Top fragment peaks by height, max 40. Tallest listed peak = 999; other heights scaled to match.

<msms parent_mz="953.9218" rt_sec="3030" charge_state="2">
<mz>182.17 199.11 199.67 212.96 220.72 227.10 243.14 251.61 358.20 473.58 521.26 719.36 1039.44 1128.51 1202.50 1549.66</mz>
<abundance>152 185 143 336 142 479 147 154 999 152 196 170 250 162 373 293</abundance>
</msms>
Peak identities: PE-CO internal at 199.11, PE internal at 227.10, y(2)-H2O at 243.14, y(3) at 358.20, y(4) at 521.26, b(10) at 1039.44, b(11) at 1202.50, b(14) at 1549.66
Sequence: NSGNHC(+71.04)GIANYPSYPEI, probability 90%
Modified residues: propionamide on C6
Molecular formula: C82H119N23O28S
Calculated mass: 1905.8316 Da
Error: -1.3 ppm
Share of listed intensity explained: 67%
Cleavages seen: 4 of 16
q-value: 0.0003
Measured neutral mass: 1905.829 Da
Order taken from the database: N1-N10, P12-S13, P15-I17

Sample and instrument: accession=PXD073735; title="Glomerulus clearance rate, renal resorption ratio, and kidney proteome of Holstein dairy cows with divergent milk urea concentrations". The sample was prepared from Bos taurus. Recorded for this sample: strain: German Holstein; material: kidney cortex and medulla; medium: total mixed ration, 15% crude protein. Proteolysis: trypsin. Instrument for these spectra: Q Exactive HF.